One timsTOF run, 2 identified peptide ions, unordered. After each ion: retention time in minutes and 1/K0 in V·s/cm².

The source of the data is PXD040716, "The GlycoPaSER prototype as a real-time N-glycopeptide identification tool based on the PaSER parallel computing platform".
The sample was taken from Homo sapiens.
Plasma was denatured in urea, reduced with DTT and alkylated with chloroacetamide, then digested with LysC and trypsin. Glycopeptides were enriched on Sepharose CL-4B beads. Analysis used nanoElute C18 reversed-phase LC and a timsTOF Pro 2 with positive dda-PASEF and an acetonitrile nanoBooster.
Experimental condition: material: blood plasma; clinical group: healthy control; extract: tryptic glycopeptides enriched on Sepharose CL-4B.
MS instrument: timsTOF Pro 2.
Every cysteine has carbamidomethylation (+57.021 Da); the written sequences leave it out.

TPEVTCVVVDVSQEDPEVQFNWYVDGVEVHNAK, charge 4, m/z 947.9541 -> 1/K0 1.147, RT 13.2 min
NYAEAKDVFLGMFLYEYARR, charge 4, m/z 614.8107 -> 1/K0 0.936, RT 14.0 min